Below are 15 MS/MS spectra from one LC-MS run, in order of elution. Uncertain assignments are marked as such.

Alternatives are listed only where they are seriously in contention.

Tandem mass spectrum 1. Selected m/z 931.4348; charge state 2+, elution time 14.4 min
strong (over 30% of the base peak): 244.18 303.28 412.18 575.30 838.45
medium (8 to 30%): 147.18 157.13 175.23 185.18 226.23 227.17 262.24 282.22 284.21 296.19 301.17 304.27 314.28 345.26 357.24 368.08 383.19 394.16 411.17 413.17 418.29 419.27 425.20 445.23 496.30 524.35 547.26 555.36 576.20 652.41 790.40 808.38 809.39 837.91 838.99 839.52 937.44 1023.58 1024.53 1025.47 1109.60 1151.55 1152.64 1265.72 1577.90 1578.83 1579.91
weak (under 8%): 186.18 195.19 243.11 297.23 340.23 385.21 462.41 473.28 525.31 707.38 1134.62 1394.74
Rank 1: VSPPSELQSQTSSDDAGR with an M+1 precursor
Match confidence: 95%
Chemical formula: C74H121N23O33
Bond coverage: 9 of 17
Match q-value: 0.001
What each peak is: 175.23 (y1 +R), 303.28 (y3 +AG), 418.29 (y4 +D), 707.38 (y7 +SSD), 808.38 (y8 +T), 1023.58 (y10 +SQ), 1151.55 (y11 +Q), 1577.90 (y15), 837.91 (y16 2+ +P), 284.21 (b3 +VSP), 838.45 (b8), 157.13 (y1-H2O), 790.40 (y8-H2O), 1134.62 (y11-NH3)

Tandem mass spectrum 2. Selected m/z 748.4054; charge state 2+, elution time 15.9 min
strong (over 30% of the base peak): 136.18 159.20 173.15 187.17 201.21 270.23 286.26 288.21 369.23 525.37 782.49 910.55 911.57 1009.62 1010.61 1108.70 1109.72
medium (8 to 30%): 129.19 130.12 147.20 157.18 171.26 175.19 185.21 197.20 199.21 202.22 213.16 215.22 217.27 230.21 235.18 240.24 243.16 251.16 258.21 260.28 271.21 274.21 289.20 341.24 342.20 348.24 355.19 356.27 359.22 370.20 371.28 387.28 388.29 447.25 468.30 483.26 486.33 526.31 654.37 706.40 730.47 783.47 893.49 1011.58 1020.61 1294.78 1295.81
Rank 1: SISVVVQQEHNVR with an M+1 precursor
Match confidence: 99%
Chemical formula: C63H107N21O21
Bond coverage: 11 of 12
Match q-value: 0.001
What each peak is: 175.19 (y1 +R), 274.21 (y2 +V), 388.29 (y3 +N), 525.37 (y4 +H), 654.37 (y5 +E), 782.49 (y6 +Q), 910.55 (y7 +Q), 1009.62 (y8 +V), 1108.70 (y9 +V), 1294.78 (y11 +SV), 201.21 (b2 +SI), 288.21 (b3 +S), 387.28 (b4 +V), 486.33 (b5 +V), 157.18 (y1-H2O), 893.49 (y7-NH3), 270.23 (b3-H2O), 369.23 (b4-H2O), 468.30 (b5-H2O), 173.15 (a2), 260.28 (a3), 359.22 (a4), 370.20 (b4-H2O iso1), 526.31 (y4 iso1), 783.47 (y6 iso1), 1010.61 (y8 iso1), 1109.72 (y9 iso1), 1295.81 (y11 iso1)

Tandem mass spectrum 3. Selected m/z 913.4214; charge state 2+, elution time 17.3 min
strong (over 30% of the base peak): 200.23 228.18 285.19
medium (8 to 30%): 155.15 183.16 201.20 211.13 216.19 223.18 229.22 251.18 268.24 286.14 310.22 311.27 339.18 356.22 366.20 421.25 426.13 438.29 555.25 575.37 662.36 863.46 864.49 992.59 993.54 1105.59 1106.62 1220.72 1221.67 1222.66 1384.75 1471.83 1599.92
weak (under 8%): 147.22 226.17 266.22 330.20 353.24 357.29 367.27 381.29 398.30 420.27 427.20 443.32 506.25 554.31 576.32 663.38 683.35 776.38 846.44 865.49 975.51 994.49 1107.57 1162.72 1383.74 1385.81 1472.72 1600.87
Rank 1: NLGASYDIESNSHQYK
Match confidence: 99%
Chemical formula: C78H116N22O29
Bond coverage: 14 of 15
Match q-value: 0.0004
Specificity: one end was not made by the enzyme
What each peak is: 147.22 (y1 +K), 310.22 (y2 +Y), 438.29 (y3 +Q), 575.37 (y4 +H), 662.36 (y5 +S), 776.38 (y6 +N), 863.46 (y7 +S), 992.59 (y8 +E), 1105.59 (y9 +I), 1220.72 (y10 +D), 1383.74 (y11 +Y), 228.18 (b2 +NL), 285.19 (b3 +G), 356.22 (b4 +A), 443.32 (b5 +S), 420.27 (y3-H2O), 421.25 (y3-NH3), 846.44 (y7-NH3), 975.51 (y8-NH3), 683.35 (y11-H2O 2+), 211.13 (b2-NH3), 268.24 (b3-NH3), 339.18 (b4-NH3), 426.13 (b5-NH3), 200.23 (a2), 576.32 (y4 iso1), 663.38 (y5 iso1)

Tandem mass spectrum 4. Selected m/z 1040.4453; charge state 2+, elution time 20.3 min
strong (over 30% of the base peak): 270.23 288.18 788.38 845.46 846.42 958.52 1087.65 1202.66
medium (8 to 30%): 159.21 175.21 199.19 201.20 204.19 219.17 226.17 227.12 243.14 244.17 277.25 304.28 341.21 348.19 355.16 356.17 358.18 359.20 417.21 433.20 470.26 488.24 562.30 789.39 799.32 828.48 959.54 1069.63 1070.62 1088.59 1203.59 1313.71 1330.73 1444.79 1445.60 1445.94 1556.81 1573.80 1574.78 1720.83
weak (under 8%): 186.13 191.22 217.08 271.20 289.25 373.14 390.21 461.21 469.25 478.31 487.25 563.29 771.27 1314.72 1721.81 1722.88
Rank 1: ASEAFENQDELGPEEEER with an M+1 precursor
Match confidence: 99%
Chemical formula: C85H127N23O38
Bond coverage: 15 of 17
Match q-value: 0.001
What each peak is: 175.21 (y1 +R), 304.28 (y2 +E), 433.20 (y3 +E), 562.30 (y4 +E), 788.38 (y6 +PE), 845.46 (y7 +G), 958.52 (y8 +L), 1087.65 (y9 +E), 1202.66 (y10 +D), 1330.73 (y11 +Q), 1444.79 (y12 +N), 1573.80 (y13 +E), 1720.83 (y14 +F), 159.21 (b2 +AS), 288.18 (b3 +E), 359.20 (b4 +A), 771.27 (y6-NH3), 828.48 (y7-NH3), 1069.63 (y9-H2O), 1313.71 (y11-NH3), 1556.81 (y13-NH3), 270.23 (b3-H2O), 341.21 (b4-H2O), 488.24 (b5-H2O), 478.31 (a5), 563.29 (y4 iso1), 789.39 (y6 iso1), 846.42 (y7 iso1), 959.54 (y8 iso1), 1088.59 (y9 iso1), 1203.59 (y10 iso1), 1314.72 (y11-NH3 iso1), 1445.60 (y12 iso1), 1574.78 (y13 iso1), 1721.81 (y14 iso1)

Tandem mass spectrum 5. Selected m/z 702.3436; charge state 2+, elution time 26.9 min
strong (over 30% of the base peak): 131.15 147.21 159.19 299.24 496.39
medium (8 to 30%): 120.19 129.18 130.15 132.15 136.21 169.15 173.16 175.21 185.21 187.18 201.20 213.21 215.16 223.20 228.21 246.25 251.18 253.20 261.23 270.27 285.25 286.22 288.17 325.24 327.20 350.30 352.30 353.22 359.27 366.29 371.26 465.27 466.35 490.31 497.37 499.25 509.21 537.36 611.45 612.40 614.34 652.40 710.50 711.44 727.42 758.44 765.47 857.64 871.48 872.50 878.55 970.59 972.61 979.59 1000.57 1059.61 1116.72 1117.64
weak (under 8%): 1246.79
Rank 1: SAEGSDFVDHLVK
Match confidence: 99%
Chemical formula: C61H94N16O22
Bond coverage: 11 of 12
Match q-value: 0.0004
Specificity: one end was not made by the enzyme
What each peak is: 147.21 (y1 +K), 246.25 (y2 +V), 359.27 (y3 +L), 496.39 (y4 +H), 611.45 (y5 +D), 710.50 (y6 +V), 857.64 (y7 +F), 972.61 (y8 +D), 1059.61 (y9 +S), 1116.72 (y10 +G), 159.19 (b2 +SA), 288.17 (b3 +E), 129.18 (y1-H2O), 130.15 (y1-NH3), 228.21 (y2-H2O), 270.27 (b3-H2O), 327.20 (b4-H2O), 131.15 (a2), 765.47 (a8), 120.19 (F immonium), 497.37 (y4 iso1), 711.44 (y6 iso1), 1117.64 (y10 iso1)

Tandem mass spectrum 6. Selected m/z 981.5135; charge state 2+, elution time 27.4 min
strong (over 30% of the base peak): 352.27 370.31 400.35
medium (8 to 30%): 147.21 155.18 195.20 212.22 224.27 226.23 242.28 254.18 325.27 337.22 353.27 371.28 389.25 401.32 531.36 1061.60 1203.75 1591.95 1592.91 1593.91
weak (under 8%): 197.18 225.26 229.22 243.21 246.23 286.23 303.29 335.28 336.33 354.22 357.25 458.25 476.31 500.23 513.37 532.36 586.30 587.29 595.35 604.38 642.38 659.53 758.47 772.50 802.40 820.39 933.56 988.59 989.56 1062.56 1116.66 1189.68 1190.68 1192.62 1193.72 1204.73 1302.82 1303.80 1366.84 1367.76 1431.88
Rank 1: KLQPQYSQSELQMPGVK with an M+1 precursor
Match confidence: 99%
Chemical formula: C86H141N23O27S
Bond coverage: 13 of 16
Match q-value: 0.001
What each peak is: 147.21 (y1 +K), 246.23 (y2 +V), 303.29 (y3 +G), 400.35 (y4 +P), 531.36 (y5 +M), 659.53 (y6 +Q), 772.50 (y7 +L), 988.59 (y9 +SE), 1116.66 (y10 +Q), 1203.75 (y11 +S), 1366.84 (y12 +Y), 1591.95 (y14 +PQ), 242.28 (b2 +KL), 370.31 (b3 +Q), 595.35 (b5 +PQ), 758.47 (b6 +Y), 1189.68 (b10), 1302.82 (b11 +L), 229.22 (y2-NH3), 286.23 (y3-NH3), 513.37 (y5-H2O), 642.38 (y6-NH3), 224.27 (b2-H2O), 352.27 (b3-H2O), 371.28 (b3 iso1), 401.32 (y4 iso1), 532.36 (y5 iso1), 1190.68 (b10 iso1), 1204.73 (y11 iso1), 1303.80 (b11 iso1), 1367.76 (y12 iso1), 1592.91 (y14 iso1)

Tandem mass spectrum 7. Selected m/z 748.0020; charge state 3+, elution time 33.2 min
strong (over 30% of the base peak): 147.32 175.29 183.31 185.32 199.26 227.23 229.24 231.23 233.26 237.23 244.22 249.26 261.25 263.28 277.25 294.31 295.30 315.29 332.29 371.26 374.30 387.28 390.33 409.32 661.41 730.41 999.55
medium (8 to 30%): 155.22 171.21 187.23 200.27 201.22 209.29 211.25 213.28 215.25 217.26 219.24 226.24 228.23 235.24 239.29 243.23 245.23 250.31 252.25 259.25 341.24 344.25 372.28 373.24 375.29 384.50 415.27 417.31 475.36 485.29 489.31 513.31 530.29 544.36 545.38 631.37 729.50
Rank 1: EFVHNYDTHVNEAFEDFK with an M+1 precursor
Match confidence: 30%
Also possible: another sequence or form (70%)
What each peak is: 147.32 (y1 +K), 294.31 (y2 +F), 409.32 (y3 +D), 999.55 (y8), 277.25 (b2 +EF), 513.31 (b4 +VH), 415.27 (b10 3+), 259.25 (b2-H2O), 249.26 (a2)

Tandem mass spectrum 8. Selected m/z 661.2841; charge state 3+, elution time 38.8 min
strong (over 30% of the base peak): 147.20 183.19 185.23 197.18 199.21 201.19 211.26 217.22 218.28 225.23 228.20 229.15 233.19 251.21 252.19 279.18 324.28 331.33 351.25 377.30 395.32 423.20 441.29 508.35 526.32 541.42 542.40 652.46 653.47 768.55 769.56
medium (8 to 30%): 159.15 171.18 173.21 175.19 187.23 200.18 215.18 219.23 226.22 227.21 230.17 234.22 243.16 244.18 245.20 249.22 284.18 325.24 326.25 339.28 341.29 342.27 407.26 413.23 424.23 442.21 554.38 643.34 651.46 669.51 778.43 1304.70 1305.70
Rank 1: unassigned

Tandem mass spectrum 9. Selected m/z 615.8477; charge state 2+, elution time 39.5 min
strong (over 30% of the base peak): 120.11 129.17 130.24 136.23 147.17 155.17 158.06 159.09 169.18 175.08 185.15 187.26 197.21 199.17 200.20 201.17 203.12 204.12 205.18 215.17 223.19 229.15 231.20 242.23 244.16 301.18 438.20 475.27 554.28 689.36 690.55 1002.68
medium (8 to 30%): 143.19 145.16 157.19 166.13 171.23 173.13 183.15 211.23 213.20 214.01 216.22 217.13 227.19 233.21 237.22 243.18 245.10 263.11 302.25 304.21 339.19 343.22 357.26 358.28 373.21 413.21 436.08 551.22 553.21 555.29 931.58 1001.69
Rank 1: MVAATLQDIIR
Match confidence: 35%
Also possible: EARILNSTTPK with an M+1 precursor (10%); another sequence or form (55%)
More than one peptide fits the precursor and some of the fragments.
What each peak is under the best match: 175.08 (y1 +R), 231.20 (b2 +MV), 373.21 (b4 +AA), 157.19 (y1-H2O), 213.20 (b2-H2O), 203.12 (a2)

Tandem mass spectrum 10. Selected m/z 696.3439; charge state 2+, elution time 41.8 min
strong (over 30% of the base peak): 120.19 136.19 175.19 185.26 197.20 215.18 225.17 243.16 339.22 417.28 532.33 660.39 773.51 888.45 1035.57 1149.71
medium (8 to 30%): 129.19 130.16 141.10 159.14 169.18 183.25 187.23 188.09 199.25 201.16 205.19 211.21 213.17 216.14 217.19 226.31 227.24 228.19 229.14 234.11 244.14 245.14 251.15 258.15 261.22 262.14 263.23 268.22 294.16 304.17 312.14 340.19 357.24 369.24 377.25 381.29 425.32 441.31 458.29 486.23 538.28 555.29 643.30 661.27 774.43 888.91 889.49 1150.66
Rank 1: ELNFDIQDLER
Match confidence: 99%
Chemical formula: C60H94N16O22
Bond coverage: 9 of 10
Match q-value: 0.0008
Specificity: one end was not made by the enzyme
What each peak is: 175.19 (y1 +R), 304.17 (y2 +E), 417.28 (y3 +L), 532.33 (y4 +D), 660.39 (y5 +Q), 773.51 (y6 +I), 888.45 (y7 +D), 1035.57 (y8 +F), 1149.71 (y9 +N), 243.16 (b2 +EL), 357.24 (b3 +N), 225.17 (b2-H2O), 339.22 (b3-H2O), 486.23 (b4-H2O), 215.18 (a2), 120.19 (F immonium), 661.27 (y5 iso1), 774.43 (y6 iso1), 1150.66 (y9 iso1)

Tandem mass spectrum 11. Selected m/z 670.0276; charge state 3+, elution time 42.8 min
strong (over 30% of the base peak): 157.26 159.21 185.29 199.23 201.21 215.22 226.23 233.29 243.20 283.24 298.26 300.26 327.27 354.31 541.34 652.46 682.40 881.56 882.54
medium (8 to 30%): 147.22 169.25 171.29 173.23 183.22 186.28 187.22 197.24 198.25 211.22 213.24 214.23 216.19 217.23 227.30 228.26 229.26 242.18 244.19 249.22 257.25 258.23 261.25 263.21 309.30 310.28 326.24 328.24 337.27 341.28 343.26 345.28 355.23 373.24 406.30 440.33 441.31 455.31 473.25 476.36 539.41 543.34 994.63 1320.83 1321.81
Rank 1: AIIEGGFPTQLPLQHMQK
Match confidence: 99%
Chemical formula: C91H146N24O25S
Bond coverage: 10 of 17
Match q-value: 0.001
What each peak is: 147.22 (y1 +K), 406.30 (y3 +MQ), 543.34 (y4 +H), 881.56 (y7 +PLQ), 994.63 (y8 +L), 1320.83 (y11 +PTQ), 185.29 (b2 +AI), 298.26 (b3 +I), 214.23 (b4 2+ +E), 541.34 (b6 +GG), 257.25 (y2-H2O), 258.23 (y2-NH3), 157.26 (a2), 441.31 (y7 2+ or y11 3+), 882.54 (y7 iso1), 1321.81 (y11 iso1)

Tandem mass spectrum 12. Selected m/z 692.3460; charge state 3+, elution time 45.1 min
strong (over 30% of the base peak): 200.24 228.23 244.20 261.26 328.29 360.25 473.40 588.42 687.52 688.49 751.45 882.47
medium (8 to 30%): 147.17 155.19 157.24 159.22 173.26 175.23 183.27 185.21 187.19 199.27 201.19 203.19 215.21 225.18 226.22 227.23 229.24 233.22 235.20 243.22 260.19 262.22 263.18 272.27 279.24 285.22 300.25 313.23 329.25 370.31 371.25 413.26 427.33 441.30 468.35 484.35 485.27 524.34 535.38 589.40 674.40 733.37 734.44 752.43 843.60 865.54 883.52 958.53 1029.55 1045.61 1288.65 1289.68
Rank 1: NLGIHSEMFSDGVVDLVNK with an M+1 precursor
Match confidence: 99%
Chemical formula: C90H144N24O30S
Bond coverage: 15 of 18
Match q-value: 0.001
What each peak is: 147.17 (y1 +K), 261.26 (y2 +N), 360.25 (y3 +V), 473.40 (y4 +L), 588.42 (y5 +D), 687.52 (y6 +V), 843.60 (y8 +GV), 958.53 (y9 +D), 1045.61 (y10 +S), 228.23 (b2 +NL), 285.22 (b3 +G), 535.38 (b5 +IH), 751.45 (b7 +SE), 882.47 (b8 +M), 1029.55 (b9 +F), 1288.65 (b12 +SDG), 243.22 (y2-H2O), 244.20 (y2-NH3), 733.37 (b7-H2O), 734.44 (b7-NH3), 200.24 (a2), 370.31 (a4), 589.40 (y5 iso1), 688.49 (y6 iso1), 752.43 (b7 iso1), 883.52 (b8 iso1), 1289.68 (b12 iso1)

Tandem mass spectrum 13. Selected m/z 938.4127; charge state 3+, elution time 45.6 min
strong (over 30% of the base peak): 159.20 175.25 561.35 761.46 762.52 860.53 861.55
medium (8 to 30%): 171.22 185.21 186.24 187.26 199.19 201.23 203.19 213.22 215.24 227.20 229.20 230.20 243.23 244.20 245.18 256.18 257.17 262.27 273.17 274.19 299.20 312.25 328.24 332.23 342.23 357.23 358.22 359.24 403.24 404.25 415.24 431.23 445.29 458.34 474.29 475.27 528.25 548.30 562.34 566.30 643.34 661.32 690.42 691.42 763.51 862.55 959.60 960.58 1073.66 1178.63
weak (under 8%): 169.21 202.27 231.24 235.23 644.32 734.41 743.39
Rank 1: WSFSDEIVDDDNDSNNVVAESALDR with an M+1 precursor
Match confidence: 90%
Chemical formula: C117H174N32O49
Bond coverage: 9 of 24
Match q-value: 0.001
What each peak is: 175.25 (y1 +R), 474.29 (y4 +ALD), 561.35 (y5 +S), 690.42 (y6 +E), 761.46 (y7 +A), 860.53 (y8 +V), 959.60 (y9 +V), 1073.66 (y10 +N), 274.19 (b2 +WS), 273.17 (y2-NH3), 256.18 (b2-H2O), 734.41 (b6-H2O), 403.24 (y3 or b3-H2O), 159.20 (W immonium), 562.34 (y5 iso1), 691.42 (y6 iso1), 762.52 (y7 iso1), 861.55 (y8 iso1), 960.58 (y9 iso1)

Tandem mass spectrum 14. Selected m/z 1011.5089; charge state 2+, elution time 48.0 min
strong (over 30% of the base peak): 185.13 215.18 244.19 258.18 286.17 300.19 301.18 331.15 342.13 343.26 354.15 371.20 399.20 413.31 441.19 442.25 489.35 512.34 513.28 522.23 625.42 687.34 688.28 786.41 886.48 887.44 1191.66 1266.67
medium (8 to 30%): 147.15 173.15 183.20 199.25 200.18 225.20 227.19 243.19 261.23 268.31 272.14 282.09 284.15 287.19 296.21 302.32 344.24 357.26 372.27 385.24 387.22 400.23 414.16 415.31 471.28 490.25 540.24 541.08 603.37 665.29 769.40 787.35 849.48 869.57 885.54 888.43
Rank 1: DGLIENLSESDFVISASPK with an M+1 precursor
Match confidence: 90%
Chemical formula: C88H141N21O33
Bond coverage: 8 of 18
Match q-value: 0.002
What each peak is: 147.15 (y1 +K), 244.19 (y2 +P), 331.15 (y3 +S), 489.35 (y5 +SA), 1266.67 (y12), 173.15 (b2 +DG), 286.17 (b3 +L), 399.20 (b4 +I), 227.19 (y2-NH3), 385.24 (y4-NH3), 471.28 (y5-H2O), 258.18 (a3), 371.20 (a4), 400.23 (b4 iso1), 490.25 (y5 iso1)

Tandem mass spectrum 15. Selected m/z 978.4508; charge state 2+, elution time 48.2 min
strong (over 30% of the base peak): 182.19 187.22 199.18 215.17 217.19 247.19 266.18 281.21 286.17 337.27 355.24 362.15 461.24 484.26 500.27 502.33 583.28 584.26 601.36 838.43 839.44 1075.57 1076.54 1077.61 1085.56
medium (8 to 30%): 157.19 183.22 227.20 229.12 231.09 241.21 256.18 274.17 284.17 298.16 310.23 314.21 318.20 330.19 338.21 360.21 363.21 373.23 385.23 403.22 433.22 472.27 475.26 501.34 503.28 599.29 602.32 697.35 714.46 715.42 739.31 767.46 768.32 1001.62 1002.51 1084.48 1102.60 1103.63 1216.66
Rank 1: VGESEPPAAYTIMDDVVY
Match confidence: 99%
Chemical formula: C87H130N18O31S
Bond coverage: 11 of 17
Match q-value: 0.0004
Specificity: one end was not made by the enzyme
What each peak is: 182.19 (y1 +Y), 281.21 (y2 +V), 157.19 (b2 +VG), 286.17 (b3 +E), 373.23 (b4 +S), 502.33 (b5 +E), 599.29 (b6 +P), 767.46 (b8 +PA), 838.43 (b9 +A), 1001.62 (b10 +Y), 1102.60 (b11 +T), 355.24 (b4-H2O), 484.26 (b5-H2O), 1084.48 (b11-H2O), 739.31 (a8), 503.28 (b5 iso1)

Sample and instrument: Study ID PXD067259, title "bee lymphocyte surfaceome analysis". This sample is of Apis mellifera origin. Experimental condition: material: hemocytes; extract: cell-surface tryptic shaving peptides. The digestion used trypsin. The spectra come from Orbitrap Exploris 240, and fragmentation was by HCD. MS2 resolution: low (0.5 m/z tolerance).